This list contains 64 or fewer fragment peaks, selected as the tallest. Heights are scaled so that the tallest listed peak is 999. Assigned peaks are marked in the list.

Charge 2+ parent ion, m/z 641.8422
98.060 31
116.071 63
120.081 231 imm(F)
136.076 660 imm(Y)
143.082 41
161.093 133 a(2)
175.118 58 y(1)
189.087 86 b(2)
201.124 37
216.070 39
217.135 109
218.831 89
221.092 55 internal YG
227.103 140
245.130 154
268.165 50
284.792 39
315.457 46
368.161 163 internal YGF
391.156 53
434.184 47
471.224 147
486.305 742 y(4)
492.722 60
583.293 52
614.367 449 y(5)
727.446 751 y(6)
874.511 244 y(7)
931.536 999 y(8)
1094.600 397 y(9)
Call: STYGFLQPLTR
Estimated confidence: 0.99
Runners-up: none found
Modifications: none
Formula: C59H91N15O17
Mass error: -1.5 ppm
Explained intensity: 81%
Bond coverage: 7 of 10
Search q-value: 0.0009
From protein: Zinc finger protein 318 (ZNF318, Q5VUA4)
Residues: 1669-1679
Taxon: Homo sapiens
Measured neutral mass: 1281.670 Da

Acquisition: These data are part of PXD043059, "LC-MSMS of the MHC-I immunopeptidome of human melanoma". The sample comes from Homo sapiens. Recorded for this sample: extract: MHC class I immunoprecipitated peptides. The experiment did not involve protease digestion of the sample. Measurements were performed with orbitrap as the instrument.